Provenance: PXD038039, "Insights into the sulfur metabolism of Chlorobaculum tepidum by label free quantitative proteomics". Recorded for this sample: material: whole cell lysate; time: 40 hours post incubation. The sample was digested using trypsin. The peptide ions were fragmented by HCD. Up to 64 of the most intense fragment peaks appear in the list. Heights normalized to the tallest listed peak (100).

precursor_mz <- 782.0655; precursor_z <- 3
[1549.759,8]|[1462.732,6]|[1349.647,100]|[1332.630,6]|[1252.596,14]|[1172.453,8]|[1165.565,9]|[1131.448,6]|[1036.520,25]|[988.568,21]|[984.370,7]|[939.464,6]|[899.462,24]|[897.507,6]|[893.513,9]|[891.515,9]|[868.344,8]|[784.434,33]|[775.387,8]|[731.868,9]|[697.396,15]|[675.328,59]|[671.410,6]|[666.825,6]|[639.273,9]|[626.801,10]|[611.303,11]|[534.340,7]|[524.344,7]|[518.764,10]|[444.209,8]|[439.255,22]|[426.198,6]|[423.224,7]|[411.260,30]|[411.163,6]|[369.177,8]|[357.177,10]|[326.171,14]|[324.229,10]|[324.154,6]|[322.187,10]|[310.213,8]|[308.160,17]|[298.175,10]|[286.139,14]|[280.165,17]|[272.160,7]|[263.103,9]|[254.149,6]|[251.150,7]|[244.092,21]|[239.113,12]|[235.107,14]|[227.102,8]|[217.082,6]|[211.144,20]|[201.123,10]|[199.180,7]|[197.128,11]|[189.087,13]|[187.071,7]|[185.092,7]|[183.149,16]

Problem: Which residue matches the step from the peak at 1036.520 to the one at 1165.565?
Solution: A gap of 129.045 fits glutamate (E), residue mass 129.043.

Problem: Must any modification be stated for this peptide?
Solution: Modified: yes (cyclisation to pyroglutamate on the N-terminus).

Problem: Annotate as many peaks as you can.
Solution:
internal LP-CO 183.149
a(2) 185.092
internal DA 187.071
internal SE-CO 189.087
internal LS 201.123
internal LP 211.144
internal SE 217.082
internal GDA 244.092
internal ALS-H2O 254.149
internal ALS 272.160
internal LGD 286.139
a(3) 298.175
b(3)-H2O 308.160
y(2) 322.187
b(3) 326.171
internal LGDA 357.177
a(4) 411.260
b(4) 439.255
y(8)^2+ 518.764
y(4) 534.340
b(6) 611.303
y(10)^2+ 626.801
y(11)^2+ 675.328
y(5) 697.396
y(12)^2+ 731.868
y(13)^2+ 775.387
y(6) 784.434
y(7) 899.462
y(8) 1036.520
y(9) 1165.565
y(10) 1252.596
y(11)-NH3 1332.630
y(11) 1349.647
y(12) 1462.732
y(13) 1549.759

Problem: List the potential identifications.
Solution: (-17.03)-QTLLGDALSLPSEHDSYVIFR
Conf.: 0.99

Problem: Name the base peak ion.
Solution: m/z 1349.647 is y(11): the last 11 residues (PSEHDSYVIFR), charge 1+.

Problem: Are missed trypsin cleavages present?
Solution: No missed sites.

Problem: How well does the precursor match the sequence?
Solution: The computed m/z is 782.0655; the error is therefore 0.0 ppm.